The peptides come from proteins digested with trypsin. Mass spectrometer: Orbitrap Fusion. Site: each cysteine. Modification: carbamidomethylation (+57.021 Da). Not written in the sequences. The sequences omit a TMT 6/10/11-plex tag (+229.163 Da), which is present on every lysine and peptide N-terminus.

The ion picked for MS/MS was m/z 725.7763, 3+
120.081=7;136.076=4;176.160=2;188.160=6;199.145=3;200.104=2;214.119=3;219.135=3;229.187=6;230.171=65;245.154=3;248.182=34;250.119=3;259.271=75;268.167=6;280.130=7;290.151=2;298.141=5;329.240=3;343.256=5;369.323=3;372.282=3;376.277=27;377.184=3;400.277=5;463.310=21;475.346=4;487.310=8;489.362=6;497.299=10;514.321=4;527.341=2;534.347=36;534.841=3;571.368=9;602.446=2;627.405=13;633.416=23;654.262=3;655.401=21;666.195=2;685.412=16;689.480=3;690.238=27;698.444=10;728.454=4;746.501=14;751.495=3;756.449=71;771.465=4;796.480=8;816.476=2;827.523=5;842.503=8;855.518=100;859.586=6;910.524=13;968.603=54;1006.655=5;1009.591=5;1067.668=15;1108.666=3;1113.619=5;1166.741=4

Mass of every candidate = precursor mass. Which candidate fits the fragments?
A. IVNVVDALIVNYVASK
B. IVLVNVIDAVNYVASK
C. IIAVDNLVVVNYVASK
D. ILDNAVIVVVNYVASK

D fits best.

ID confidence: 99%
Matched peaks: Imm-Y at 136.076; int(VV) at 199.145; int(VN) at 214.119; cleaved tag at 230.171; b1 at 343.256; y1 at 376.277; int(VNY) at 377.184; y2 at 463.310; y3 at 534.347; b3 at 571.368; y4 at 633.416; b4 at 685.412; a5 at 728.454; b5 at 756.449; y5 at 796.480; a6 at 827.523; b6 at 855.518; y6 at 910.524; b7 at 968.603; y7 at 1009.591; b8 at 1067.668; y8 at 1108.666; b9 at 1166.741